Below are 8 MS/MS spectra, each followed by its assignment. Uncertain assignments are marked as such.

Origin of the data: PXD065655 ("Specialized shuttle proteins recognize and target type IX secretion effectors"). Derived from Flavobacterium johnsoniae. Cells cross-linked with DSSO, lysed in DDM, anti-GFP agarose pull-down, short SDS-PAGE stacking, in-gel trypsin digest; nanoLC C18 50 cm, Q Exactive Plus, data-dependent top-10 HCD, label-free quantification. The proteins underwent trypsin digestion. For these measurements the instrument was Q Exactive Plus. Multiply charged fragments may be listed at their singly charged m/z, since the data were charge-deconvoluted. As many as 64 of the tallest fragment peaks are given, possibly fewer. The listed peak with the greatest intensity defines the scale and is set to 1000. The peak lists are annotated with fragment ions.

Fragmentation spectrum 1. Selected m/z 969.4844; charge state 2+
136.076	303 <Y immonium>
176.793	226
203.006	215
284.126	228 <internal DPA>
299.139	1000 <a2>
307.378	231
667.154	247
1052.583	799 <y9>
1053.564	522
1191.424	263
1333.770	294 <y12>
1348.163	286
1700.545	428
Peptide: YYYDPALPEVQTHLTK (toss-up, 60%)

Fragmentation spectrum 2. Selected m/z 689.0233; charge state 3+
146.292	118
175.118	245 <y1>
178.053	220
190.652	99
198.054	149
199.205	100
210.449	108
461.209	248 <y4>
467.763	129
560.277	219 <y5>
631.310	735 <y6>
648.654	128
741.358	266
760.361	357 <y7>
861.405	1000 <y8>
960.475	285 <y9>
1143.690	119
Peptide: IKKYEAEAATVTEAVNGDR (very likely, 90%)
Theoretical neutral mass: 2064.0487 Da
Share of listed intensity explained: 68%

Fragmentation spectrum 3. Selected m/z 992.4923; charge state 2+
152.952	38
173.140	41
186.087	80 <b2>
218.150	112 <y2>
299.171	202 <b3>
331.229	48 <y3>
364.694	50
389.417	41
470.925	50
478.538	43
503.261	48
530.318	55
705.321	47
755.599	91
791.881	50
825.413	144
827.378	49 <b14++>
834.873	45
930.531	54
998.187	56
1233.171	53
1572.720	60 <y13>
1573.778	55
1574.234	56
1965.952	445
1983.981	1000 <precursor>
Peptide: QGLIYYNSDRDEQALAK (very likely, 90%)
Theoretical neutral mass: 1982.9698 Da
Share of listed intensity explained: 51%
From protein: Tetratricopeptide repeat-containing protein (SAMN05444388_10615, A0A1M5PRA7)

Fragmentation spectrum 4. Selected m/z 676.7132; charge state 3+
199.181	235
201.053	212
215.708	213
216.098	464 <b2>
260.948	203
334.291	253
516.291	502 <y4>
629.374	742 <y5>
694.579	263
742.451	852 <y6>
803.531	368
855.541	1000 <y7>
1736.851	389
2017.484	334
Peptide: SQVKVPGQDSFIILNNIR (very likely, 90%)
Theoretical neutral mass: 2027.1164 Da
Share of listed intensity explained: 59%

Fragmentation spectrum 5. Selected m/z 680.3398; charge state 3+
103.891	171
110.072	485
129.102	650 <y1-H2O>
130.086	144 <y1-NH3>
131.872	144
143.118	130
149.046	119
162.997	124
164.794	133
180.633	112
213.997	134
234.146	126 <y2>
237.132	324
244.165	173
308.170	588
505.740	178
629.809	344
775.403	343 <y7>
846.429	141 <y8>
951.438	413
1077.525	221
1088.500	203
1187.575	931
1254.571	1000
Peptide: KYEAEAATVTEAVNGDRSK (toss-up, 60%)

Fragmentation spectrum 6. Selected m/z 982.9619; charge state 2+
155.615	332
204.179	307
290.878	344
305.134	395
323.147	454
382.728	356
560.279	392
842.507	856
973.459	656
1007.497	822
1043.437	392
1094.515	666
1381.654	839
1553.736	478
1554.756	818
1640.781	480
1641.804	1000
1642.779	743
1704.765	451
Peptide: none found

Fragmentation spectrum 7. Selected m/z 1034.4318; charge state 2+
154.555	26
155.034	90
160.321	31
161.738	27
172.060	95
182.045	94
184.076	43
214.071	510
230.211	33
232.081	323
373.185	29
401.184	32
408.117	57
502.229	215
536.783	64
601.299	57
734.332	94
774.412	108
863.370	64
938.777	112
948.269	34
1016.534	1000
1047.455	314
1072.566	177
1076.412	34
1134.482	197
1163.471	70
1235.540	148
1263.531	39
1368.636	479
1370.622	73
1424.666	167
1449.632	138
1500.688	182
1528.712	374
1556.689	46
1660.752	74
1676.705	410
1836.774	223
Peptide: no reliable match

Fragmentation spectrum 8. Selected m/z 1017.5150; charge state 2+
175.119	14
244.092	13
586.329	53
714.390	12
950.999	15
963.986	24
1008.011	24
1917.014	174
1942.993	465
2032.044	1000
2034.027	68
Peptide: not identified